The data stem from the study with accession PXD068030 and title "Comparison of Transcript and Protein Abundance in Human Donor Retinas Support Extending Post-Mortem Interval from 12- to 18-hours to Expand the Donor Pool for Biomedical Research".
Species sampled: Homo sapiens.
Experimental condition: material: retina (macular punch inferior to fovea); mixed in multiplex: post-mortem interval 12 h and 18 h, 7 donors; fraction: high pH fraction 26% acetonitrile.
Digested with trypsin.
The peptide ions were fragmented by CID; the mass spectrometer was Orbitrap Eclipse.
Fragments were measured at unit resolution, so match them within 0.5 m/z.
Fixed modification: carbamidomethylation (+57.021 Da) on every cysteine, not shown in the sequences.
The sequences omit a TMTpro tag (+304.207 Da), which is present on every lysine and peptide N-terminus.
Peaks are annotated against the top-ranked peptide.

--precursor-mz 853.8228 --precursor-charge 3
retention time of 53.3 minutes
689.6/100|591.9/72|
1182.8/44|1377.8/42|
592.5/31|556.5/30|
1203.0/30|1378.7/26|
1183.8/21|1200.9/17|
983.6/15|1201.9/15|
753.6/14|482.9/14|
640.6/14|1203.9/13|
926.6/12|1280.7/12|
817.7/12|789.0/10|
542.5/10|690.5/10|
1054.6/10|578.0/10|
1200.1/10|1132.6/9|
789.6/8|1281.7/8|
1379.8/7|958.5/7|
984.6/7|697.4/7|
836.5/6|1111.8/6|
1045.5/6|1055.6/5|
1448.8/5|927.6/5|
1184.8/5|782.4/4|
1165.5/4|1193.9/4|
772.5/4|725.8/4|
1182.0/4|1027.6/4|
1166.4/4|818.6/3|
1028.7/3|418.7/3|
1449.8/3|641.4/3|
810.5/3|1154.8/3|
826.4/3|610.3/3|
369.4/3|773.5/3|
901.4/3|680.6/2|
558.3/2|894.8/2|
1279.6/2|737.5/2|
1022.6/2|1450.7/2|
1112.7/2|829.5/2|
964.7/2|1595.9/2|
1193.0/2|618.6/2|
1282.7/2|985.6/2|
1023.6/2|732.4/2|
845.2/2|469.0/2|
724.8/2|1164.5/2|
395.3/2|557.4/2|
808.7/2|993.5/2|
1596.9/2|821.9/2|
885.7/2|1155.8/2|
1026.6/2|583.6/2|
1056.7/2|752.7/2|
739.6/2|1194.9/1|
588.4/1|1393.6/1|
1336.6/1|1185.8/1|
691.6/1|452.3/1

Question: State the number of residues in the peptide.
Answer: Residue count: 19.

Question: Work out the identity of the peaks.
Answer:
772.5	y7+
829.5	y8+ +G
926.6	y9+ +P
983.6	y10+ +G
1054.6	y11+ +A
592.5	y12++ +E
1280.7	y13+ +P
1377.8	y14+ +P
689.6	y14++
1448.8	y15+ +A
1595.9	y16+ +F
737.5	b1+ +K
369.4	b1++
964.7	b3+ +VQ
482.9	b3++
1111.8	b4+ +F
556.5	b4++
1182.8	b5+ +A
591.9	b5++
640.6	b6++ +P
753.6	b8++ +PE
789.0	b9++ +A
817.7	b10++ +G
894.8	b12++ +PG
1154.8	a5+
927.6	y9+ isotope
984.6	y10+ isotope
1055.6	y11+ isotope
1112.7	b4+ isotope
1183.8	b5+ isotope
1281.7	y13+ isotope
1378.7	y14+ isotope
1449.8	y15+ isotope
1596.9	y16+ isotope

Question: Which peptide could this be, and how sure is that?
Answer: KVQFAPPEAGPGPSAQTIR
Estimated confidence: almost certain, 99%